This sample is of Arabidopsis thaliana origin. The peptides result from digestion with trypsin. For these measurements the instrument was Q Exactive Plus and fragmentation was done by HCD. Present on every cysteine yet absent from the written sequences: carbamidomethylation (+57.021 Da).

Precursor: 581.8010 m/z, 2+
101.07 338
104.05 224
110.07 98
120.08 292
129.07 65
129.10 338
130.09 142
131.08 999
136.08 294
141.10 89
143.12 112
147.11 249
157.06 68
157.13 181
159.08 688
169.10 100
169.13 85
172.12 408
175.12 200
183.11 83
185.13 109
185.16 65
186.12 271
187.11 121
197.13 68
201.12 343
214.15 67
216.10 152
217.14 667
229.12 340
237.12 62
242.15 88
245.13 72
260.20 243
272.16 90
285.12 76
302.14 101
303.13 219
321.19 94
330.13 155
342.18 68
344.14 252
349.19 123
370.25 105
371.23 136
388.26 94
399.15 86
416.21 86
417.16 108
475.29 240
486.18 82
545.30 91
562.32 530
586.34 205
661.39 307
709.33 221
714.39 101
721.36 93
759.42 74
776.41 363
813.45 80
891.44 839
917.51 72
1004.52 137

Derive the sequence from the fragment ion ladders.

The neutral mass is 1161.587 Da for the 2+ precursor at m/z 581.8010.

The y series goes from the C-terminus, and its starting value is water plus a proton (19.018):
y1 147.11: +128.09 = K
y2 260.20: +113.09 = L/I
y3 388.26: +128.06 = Q
y4 475.29: +87.03 = S
y5 562.32: +87.03 = S
y6 661.39: +99.07 = V
y7 776.41: +115.02 = D
y8 891.44: +115.03 = D
y9 1004.52: +113.08 = L/I
Mass difference, last y ion to MH+: 158.07 = maybe A + S, or G + T; order not shown

Reading the b ions from the N-terminus, with a proton (1.007) as the start:
b2 159.08: +158.07 = maybe A + S, or G + T; order not shown
b3 272.16: +113.08 = L/I

Combined: [158.07 Da]LDDVSSQLK. These steps give only the mass of each gap. Leu and Ile weigh the same, so both are written L.

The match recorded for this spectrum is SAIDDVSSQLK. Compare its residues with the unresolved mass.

158.07 = SA (calculated 158.069)
The peptide's calculated mass is 1161.588 Da.

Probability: 99%
Peak assignments: {"immonium Q": 101.07, "y1-H2O": 129.10, "y1-NH3": 130.09, "a2": 131.08, "y1": 147.11, "b2": 159.08, "y2": 260.20, "b3": 272.16, "internal SSQ-H2O": 285.12, "internal DVS": 302.14, "internal SSQ": 303.13, "internal DDV": 330.13, "internal IDD": 344.14, "y3-H2O": 370.25, "y3-NH3": 371.23, "y3": 388.26, "internal SSQL": 416.21, "internal DDVS": 417.16, "y4": 475.29, "y5": 562.32, "y6": 661.39, "y7": 776.41, "y8": 891.44, "y9": 1004.52}